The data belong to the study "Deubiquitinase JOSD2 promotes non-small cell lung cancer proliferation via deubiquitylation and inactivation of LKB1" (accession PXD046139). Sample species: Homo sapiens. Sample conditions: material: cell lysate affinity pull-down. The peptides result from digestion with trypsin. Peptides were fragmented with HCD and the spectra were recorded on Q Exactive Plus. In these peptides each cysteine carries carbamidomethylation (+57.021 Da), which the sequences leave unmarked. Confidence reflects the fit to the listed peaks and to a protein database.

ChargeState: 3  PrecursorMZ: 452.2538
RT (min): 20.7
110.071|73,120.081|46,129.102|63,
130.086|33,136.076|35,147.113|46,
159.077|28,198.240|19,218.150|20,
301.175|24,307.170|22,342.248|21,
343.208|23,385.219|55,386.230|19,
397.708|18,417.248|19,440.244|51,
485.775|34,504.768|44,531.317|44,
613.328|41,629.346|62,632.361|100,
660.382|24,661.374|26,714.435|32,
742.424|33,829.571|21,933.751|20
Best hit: IRDPFIHEISK
Estimated probability: 99%
Other contenders: -
Error: -0.7 ppm
Bond coverage: 6 of 10
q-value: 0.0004
Peak labels: 110.071 -> Imm-H, 120.081 -> Imm-F, 129.102 -> y1-H2O+, 130.086 -> y1-NH3+, 147.113 -> y1+, 307.170 -> y5++, 385.219 -> b3+, 440.244 -> b7++, 485.775 -> y8++, 504.768 -> b8++, 613.328 -> y5+, 629.346 -> b5+, 742.424 -> b6+